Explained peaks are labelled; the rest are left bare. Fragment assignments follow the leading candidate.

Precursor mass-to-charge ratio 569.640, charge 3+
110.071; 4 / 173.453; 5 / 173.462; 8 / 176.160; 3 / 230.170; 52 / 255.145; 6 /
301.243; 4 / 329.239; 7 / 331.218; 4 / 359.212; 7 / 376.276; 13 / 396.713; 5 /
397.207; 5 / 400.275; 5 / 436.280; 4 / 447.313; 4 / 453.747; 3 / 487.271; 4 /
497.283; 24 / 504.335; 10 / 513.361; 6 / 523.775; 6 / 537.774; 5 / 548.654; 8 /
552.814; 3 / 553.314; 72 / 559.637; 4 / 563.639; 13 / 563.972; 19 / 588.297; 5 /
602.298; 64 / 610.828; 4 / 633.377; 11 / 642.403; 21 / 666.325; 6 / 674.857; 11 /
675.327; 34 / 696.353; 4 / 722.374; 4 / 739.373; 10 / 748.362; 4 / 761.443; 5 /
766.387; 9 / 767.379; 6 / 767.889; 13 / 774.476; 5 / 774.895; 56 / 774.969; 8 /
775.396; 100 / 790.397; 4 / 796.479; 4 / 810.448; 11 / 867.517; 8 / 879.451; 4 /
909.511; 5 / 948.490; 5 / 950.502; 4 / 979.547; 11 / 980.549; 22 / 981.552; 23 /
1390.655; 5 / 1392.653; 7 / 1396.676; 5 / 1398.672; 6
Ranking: unidentified
Precursor neutral mass: 1705.898 Da

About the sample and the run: The analysed material came from Homo sapiens. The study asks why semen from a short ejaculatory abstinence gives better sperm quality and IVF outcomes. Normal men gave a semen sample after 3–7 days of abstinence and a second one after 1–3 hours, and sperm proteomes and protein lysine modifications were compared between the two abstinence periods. Digestion of the proteins employed trypsin. Acquisition details: instrument Orbitrap Fusion, fragmentation HCD.